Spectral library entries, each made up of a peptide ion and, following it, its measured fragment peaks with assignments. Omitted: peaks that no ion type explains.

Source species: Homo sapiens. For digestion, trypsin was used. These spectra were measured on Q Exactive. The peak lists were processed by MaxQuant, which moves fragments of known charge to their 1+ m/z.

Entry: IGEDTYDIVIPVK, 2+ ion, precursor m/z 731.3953
```text
147.111 = 81 = y1
159.076 = 26 = GE-CO internal
169.132 = 75 = PV-CO internal
171.112 = 216 = b2
187.070 = 53 = GE internal
197.127 = 84 = PV internal
279.097 = 42 = YD internal
300.152 = 51 = b3
325.222 = 43 = y3-H2O
328.186 = 46 = DIV internal
343.232 = 999 = y3
403.145 = 53 = GEDT internal
415.183 = 51 = b4
456.316 = 93 = y4
495.172 = 54 = DTYD internal
555.384 = 71 = y5
668.478 = 49 = y6
783.502 = 222 = y7
794.323 = 69 = b7
946.557 = 325 = y8
1006.462 = 56 = b9
1047.597 = 183 = y9
1162.637 = 87 = y10
1348.691 = 310 = y12
```
Match probability: 0.99

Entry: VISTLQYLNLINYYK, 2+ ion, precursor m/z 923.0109
```text
185.164 = 932 = a2
213.159 = 630 = b2
228.134 = 126 = LN internal
310.176 = 146 = y2
383.226 = 502 = b4-H2O
401.237 = 186 = b4
587.283 = 999 = y4
700.365 = 281 = y5
927.491 = 514 = y7
1040.571 = 654 = y8
1203.628 = 924 = y9
1331.700 = 601 = y10
1632.844 = 271 = y13
```
Match probability: 0.99